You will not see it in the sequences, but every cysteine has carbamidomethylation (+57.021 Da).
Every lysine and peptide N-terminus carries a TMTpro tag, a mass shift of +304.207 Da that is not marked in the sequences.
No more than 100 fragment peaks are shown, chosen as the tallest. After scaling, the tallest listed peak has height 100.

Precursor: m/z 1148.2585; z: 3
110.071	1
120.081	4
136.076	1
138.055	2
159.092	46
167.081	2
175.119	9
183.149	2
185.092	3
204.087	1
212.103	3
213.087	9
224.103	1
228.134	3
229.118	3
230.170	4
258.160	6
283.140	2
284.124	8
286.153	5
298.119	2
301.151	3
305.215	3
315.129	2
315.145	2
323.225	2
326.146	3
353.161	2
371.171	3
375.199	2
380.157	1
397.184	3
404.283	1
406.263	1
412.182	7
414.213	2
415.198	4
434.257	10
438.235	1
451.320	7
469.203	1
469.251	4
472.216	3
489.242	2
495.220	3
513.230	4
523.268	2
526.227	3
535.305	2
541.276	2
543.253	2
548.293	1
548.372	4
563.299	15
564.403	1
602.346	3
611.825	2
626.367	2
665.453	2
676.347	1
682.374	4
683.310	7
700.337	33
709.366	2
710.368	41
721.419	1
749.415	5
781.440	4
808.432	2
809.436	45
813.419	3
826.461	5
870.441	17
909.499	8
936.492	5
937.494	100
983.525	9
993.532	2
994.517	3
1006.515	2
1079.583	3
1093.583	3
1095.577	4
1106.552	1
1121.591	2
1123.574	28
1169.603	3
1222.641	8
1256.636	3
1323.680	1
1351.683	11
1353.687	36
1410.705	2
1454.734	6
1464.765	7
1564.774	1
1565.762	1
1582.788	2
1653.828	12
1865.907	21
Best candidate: EEFVQWVELLPDAQTPSWLGLPNNAER
Estimated confidence: 99%
PTMs: only the fixed ones
Molecular formula: C151[13C]7H237N37[15N]2O47
Calculated mass: 3441.7530 Da
Mass error: +0.2 ppm
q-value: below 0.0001
Source protein: Cytoplasmic dynein 1 heavy chain 1 (Dync1h1, Q9JHU4)
Position in protein: 4301-4327
Fragment ions:
y1: 175.119
y3: 375.199
y4: 489.242
y6: 700.337
y7: 813.419
y8: 870.441
y9: 983.525
y10: 1169.603
y11: 1256.636
y12: 1353.687
y13: 1454.734
y14: 1582.788
y15: 1653.828
y17: 1865.907
b1: 434.257
b2: 563.299
b3: 710.368
b4: 809.436
b5: 937.494
b6: 1123.574
b7: 1222.641
b8: 1351.683
b9: 1464.765
y2-H2O: 286.153
y4-NH3: 472.216
y6-NH3: 683.310
y14-H2O: 1564.774
y14-NH3: 1565.762
b6-NH3: 1106.552
a1: 406.263
a2: 535.305
a3: 682.374
a4: 781.440
a5: 909.499
a6: 1095.577
a8: 1323.680
internal PS-H2O: 167.081
internal PS: 185.092
internal PN: 212.103
internal PD: 213.087
internal VQ: 228.134
internal VE: 229.118
internal AQT-H2O: 283.140
internal PDA: 284.124
internal AQT: 301.151
internal DAQ: 315.129
internal QW: 315.145
internal PNN: 326.146
internal PSW-H2O: 353.161
internal PSW: 371.171
internal PNNA: 397.184
internal PDAQ: 412.182
internal VQW: 414.213
internal WVE: 415.198
internal PDAQT: 513.230
internal PNNAE: 526.227
internal PSWLG: 541.276
internal QWVE: 543.253
immonium F: 120.081
immonium W: 159.092
tag ion: 305.215

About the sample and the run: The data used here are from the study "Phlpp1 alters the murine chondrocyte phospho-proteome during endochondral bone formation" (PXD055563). Organism: Mus musculus. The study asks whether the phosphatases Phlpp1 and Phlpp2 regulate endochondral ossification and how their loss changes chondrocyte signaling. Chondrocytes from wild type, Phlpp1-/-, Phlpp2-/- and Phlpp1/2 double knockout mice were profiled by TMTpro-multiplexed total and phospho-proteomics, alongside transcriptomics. Sample details: material: chondrocytes; extract: total protein (unenriched); fraction: 06. Proteolysis was carried out with trypsin. Instrument used: Orbitrap Fusion Lumos.